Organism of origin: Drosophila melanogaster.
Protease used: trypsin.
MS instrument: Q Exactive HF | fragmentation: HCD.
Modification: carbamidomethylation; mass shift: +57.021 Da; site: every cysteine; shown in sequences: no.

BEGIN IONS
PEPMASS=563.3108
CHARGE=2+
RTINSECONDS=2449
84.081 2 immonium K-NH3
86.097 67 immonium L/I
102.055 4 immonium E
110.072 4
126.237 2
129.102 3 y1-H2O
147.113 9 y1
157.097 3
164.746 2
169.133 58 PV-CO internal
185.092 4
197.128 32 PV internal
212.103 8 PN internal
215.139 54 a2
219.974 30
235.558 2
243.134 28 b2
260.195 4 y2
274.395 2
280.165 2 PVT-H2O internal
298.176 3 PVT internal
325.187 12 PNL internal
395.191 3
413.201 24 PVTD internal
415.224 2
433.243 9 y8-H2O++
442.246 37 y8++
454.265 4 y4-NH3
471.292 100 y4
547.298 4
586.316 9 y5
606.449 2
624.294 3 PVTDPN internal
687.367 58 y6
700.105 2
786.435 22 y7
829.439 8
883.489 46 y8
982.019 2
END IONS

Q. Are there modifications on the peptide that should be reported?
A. No, there is none to report.

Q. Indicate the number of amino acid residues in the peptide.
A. 10 amino acid residues.

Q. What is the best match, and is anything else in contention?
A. IEPVTDPNLK
Match confidence: firm
Alternatives: none close